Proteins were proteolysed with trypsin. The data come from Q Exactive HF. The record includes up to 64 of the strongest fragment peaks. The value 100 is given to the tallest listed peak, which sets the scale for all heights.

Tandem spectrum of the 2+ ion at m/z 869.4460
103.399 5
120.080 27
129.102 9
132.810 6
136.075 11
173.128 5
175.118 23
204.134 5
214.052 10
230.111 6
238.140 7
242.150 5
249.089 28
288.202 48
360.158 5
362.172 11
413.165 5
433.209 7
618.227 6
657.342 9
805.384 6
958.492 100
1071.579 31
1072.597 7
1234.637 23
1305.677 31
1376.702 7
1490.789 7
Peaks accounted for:
175.118,y1
288.202,y2
958.492,y9
1071.579,y10
1234.637,y11
1305.677,y12
1376.702,y13
249.089,b2
362.172,b3
433.209,b4
136.075,imm(Y)
Candidate: TM(+15.99)LAAYLPGNSTVDLR
Chance of being right: 99%
Competing matches: none
Modified residues: oxidation on M2
Chemical formula: C75H124N20O25S
Error: +0.4 ppm
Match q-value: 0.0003
Precursor neutral mass: 1736.877 Da